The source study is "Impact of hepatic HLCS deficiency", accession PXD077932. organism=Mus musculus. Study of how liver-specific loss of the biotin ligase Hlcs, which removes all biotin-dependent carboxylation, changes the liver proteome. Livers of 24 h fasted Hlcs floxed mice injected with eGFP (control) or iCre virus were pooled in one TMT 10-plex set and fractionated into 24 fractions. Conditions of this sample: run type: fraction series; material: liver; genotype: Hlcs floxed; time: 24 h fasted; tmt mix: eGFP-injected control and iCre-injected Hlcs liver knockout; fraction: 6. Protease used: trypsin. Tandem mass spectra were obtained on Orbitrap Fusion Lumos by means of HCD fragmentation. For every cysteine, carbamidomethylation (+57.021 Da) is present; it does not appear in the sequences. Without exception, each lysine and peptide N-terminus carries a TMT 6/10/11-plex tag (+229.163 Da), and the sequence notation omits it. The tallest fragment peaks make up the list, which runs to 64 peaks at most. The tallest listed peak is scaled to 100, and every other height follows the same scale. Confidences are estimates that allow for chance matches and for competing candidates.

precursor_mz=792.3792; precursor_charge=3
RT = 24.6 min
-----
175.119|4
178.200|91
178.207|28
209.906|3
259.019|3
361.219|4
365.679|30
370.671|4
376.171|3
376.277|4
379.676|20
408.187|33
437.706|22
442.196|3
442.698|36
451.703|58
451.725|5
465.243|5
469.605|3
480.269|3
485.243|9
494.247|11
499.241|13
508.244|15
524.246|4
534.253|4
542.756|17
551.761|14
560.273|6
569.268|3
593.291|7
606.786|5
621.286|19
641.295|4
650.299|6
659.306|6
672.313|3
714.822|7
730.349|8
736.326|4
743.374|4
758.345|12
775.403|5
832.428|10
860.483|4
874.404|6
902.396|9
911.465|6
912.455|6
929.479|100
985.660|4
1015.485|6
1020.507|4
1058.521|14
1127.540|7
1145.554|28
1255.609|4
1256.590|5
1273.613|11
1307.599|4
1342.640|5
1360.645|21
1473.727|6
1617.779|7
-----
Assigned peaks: y1 = 175.119; y3 = 361.219; b5-H2O++ = 370.671; b5++ = 379.676; b6++ = 408.187; internal-QSEP = 442.196; b7-H2O++ = 442.698; b7++ = 451.703; y9++ = 465.243; b8-H2O++ = 499.241; b8++ = 508.244; b3 = 534.253; b9-H2O++ = 542.756; b9++ = 551.761; internal-PGSNNV = 569.268; a4 = 593.291; b10-H2O++ = 606.786; b4 = 621.286; b11-H2O++ = 650.299; b11++ = 659.306; y13-NH3++ = 672.313; b12-H2O++ = 714.822; a5 = 730.349; b5 = 758.345; y7 = 775.403; y8 = 832.428; a7 = 874.404; b7 = 902.396; y9-H2O = 911.465; y9-NH3 = 912.455; y9 = 929.479; b8 = 1015.485; y10 = 1058.521; y11-H2O = 1127.540; y11 = 1145.554; y12-H2O = 1255.609; y12-NH3 = 1256.590; y12 = 1273.613; y13-H2O = 1342.640; y13 = 1360.645; y14 = 1473.727; y16 = 1617.779
Candidates, best first: {"GSCSHGSISQSEPGSNNVVSR": "firm, 99%"}
Elemental formula: C91[13C]4H156N31[15N]O37S; Intensity explained: 69%; From protein: Guanine nucleotide exchange factor subunit RIC1 (Ric1, Q69ZJ7); Measured neutral mass: 2374.116 Da; Order taken from the database: G1-C3, S15-V18, V19-S20